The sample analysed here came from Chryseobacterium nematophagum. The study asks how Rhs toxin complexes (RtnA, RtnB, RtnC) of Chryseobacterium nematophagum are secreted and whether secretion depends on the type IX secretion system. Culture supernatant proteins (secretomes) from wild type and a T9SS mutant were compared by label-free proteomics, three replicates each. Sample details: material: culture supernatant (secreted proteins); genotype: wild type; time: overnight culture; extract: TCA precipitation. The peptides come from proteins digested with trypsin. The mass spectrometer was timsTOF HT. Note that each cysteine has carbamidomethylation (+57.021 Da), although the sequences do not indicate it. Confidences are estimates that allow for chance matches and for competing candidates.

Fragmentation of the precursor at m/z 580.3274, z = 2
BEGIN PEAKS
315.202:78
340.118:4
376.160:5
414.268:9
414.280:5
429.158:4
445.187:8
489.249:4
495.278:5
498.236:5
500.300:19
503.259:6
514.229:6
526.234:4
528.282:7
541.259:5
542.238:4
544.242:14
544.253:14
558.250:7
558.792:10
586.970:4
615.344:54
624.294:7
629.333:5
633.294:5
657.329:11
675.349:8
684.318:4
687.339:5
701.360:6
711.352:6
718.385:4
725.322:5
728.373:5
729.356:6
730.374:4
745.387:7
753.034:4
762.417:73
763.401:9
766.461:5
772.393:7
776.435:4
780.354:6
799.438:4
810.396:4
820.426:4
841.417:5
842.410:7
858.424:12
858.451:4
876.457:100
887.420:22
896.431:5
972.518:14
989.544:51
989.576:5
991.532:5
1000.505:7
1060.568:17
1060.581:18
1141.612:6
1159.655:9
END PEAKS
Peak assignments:
mz,ion
315.202,y3
414.268,y4
615.344,y6
762.417,y7
876.457,y8
989.544,y9
495.278,y9++
1060.581,y10
745.387,y7-NH3
858.451,y8-H2O
972.518,y9-NH3
528.282,b5-NH3
728.373,b7-H2O
729.356,b7-NH3
1159.655,prec
376.160,int. NFN
489.249,int. LNFN
Best match: VALNFNSVPAK, very high
Modifications: none | Calculated mass: 1158.6397 Da | Explained intensity: 58% | Backbone bonds with an ion: 7 of 10 | Precursor neutral mass: 1158.640 Da | Residues whose order the peaks leave open: N6-S7, P9-K11